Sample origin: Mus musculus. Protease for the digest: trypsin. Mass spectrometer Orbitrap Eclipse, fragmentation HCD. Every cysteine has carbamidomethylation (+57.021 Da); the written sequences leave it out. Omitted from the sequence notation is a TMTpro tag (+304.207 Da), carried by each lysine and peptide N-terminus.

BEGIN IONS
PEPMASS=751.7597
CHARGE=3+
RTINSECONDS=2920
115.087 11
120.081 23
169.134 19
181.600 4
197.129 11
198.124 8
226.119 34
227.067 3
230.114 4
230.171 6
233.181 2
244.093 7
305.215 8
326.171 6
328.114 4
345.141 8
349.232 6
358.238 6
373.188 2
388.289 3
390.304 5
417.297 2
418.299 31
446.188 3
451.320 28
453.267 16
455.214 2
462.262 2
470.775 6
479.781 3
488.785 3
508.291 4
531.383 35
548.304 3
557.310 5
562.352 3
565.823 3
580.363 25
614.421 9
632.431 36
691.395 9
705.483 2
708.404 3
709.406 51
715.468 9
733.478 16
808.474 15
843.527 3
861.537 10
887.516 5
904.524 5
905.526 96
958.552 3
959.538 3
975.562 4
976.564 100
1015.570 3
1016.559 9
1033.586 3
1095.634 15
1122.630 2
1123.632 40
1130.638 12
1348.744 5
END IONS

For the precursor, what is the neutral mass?
Mass (neutral) 2252.257 Da, computed as (m/z − 1.00728) × 3.

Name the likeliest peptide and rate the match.
LLTTQDFPQPVEEK
Est. probability: 0.99

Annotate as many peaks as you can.
120.08 immonium F | 169.13 int(PV-28) | 197.13 int(PV) | 198.12 int(PQ-28) | 226.12 int(PQ) | 230.11 int(TQ) | 244.09 int(QD) | 305.22 tag ion | 326.17 int(PVE) | 345.14 int(TQD) | 373.19 int(FPQ) | 390.30 a1 | 418.30 b1 | 446.19 int(TTQD) | 451.32 y1 | 453.27 y5^2 | 455.21 int(PVEE) | 508.29 y6-18^2 | 531.38 b2 | 557.31 y7-17^2 | 562.35 y2-18 | 565.82 y7^2 | 580.36 y2 | 614.42 b3-18 | 632.43 b3 | 691.40 y3-18 | 705.48 a4 | 709.41 y3 | 715.47 b4-18 | 733.48 b4 | 808.47 y4 | 843.53 b5-18 | 861.54 b5 | 887.52 y5-18 | 905.53 y5 | 958.55 b6-18 | 959.54 b6-17 | 976.56 b6 | 1015.57 y6-18 | 1016.56 y6-17 | 1033.59 y6 | 1095.63 a7 | 1123.63 b7 | 1130.64 y7 | 1348.74 b9

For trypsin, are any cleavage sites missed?
It has none.

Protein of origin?
Ubiquinol-cytochrome c reductase complex assembly factor 1 (Uqcc1, Q9CWU6), residues 72 to 85.

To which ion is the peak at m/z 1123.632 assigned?
At m/z 1123.632 the ion is b7, which denotes the first 7 residues (LLTTQDF), charge 1+.